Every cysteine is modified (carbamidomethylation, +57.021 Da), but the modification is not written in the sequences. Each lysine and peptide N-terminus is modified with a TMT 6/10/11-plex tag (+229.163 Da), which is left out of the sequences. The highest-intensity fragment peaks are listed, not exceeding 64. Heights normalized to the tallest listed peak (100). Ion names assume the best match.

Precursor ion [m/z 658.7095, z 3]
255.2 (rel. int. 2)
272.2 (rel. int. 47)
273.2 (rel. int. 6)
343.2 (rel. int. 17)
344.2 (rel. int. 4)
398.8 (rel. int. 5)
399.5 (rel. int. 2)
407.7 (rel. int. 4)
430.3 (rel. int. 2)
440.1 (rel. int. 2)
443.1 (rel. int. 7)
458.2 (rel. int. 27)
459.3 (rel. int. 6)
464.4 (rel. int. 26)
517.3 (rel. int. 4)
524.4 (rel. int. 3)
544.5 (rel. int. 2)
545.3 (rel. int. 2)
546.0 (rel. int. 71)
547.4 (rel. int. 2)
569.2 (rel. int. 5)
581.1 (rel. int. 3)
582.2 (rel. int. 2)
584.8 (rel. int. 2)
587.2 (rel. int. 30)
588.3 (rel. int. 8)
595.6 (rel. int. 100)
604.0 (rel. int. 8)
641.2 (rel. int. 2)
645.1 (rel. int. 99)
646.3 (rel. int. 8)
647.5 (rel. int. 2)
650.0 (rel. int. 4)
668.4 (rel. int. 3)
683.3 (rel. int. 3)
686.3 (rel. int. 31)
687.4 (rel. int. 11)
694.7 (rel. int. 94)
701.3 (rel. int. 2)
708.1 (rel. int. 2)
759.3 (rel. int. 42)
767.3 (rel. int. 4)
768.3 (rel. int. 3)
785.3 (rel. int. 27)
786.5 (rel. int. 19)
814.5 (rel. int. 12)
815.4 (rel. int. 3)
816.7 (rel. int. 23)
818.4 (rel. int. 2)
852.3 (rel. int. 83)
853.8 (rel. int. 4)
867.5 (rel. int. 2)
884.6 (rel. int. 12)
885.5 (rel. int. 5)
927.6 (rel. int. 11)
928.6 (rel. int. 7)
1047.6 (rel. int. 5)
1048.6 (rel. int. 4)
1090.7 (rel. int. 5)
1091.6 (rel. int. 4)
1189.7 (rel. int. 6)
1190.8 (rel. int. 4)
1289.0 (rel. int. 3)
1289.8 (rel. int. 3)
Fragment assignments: 272.2: y2; 343.2: y3; 458.2: y4; 587.2: y5; 686.3: y6; 785.3: y7; 884.6: y8; 1047.6: y9; 524.4: y9++; 430.3: b2; 517.3: b3; 701.3: b5; 814.5: b6; 927.6: b7; 464.4: b7++; 1090.7: b8; 546.0: b8++; 1189.7: b9; 595.6: b9++; 645.1: b10++; 694.7: b11++; 759.3: b12++; 816.7: b13++; 852.3: b14++; 668.4: y6-H2O; 767.3: y7-H2O; 459.3: y4 iso1; 588.3: y5 iso1; 687.4: y6 iso1; 815.4: b6 iso1; 885.5: y8 iso1; 928.6: b7 iso1; 1091.6: b8 iso1; 1190.8: b9 iso1
Suggested sequence: SISPSILYVVVEDAPR
Certainty: confident
Could also be: none
Modifications: only the fixed ones
Molecular formula: C87[13C]4H149N20[15N]O27
Calculated mass: 1973.1036 Da
Mass error: +1.5 ppm
Protein: UPF0160 protein C27H6.8 (PAPYR_5828, A0ABQ8UJ46)
Precursor neutral mass: 1973.107 Da
Order not shown by the fragments: S1-I2, P4-S5, P15-R16

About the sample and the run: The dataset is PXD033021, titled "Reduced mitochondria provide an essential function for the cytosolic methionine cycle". Sample organism: Paratrimastix pyriformis. Conditions of this sample: material: cells; tmt channels: differential centrifugation subcellular fractions (LOPIT). The proteins had been digested by trypsin. These are CID spectra acquired on Orbitrap Fusion. Fragment m/z values are accurate only to about 0.5.